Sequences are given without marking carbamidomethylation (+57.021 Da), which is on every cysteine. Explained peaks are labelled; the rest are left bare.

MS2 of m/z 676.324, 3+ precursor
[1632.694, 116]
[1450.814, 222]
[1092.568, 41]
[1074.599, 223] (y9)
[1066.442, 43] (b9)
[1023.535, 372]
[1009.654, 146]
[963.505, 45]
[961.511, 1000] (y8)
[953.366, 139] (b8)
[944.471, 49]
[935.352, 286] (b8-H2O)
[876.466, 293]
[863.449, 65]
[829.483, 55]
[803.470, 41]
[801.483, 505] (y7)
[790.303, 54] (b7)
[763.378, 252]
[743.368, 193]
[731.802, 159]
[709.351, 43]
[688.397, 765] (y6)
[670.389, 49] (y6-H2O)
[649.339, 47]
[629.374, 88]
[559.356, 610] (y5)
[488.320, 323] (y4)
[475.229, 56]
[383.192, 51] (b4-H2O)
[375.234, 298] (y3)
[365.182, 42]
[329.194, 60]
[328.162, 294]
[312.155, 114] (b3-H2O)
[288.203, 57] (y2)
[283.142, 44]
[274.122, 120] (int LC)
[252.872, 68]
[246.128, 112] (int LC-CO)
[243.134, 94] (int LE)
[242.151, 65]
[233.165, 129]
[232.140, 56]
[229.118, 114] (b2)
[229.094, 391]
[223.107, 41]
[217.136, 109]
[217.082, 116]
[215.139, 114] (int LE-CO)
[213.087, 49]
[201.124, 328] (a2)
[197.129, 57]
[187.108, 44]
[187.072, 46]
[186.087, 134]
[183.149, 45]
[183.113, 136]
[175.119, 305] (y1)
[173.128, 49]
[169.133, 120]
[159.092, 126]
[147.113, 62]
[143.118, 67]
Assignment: EVTACDNYLCLEALSLR
Probability correct: 0.99
PTMs: only the fixed ones | Chemical formula: C85H139N23O30S2 | Calculated monoisotopic mass: 2025.9500 Da | Explained intensity: 55% | Cleavages seen: 11 of 16 | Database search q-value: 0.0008 | From protein: Uncharacterized protein (NEMVEDRAFT_v1g243058, A7S5T2) | Position in protein: 79-95 | Protein's organism: Nematostella vectensis | Neutral mass: 2025.950 Da | Order taken from the database: E1-V2, T3-N7

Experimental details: Sample origin: Nematostella vectensis. Proteins were proteolysed with trypsin. The instrument in this experiment was Q Exactive. Processing: isotope clusters collapsed and converted to charge 1; other peaks left as measured.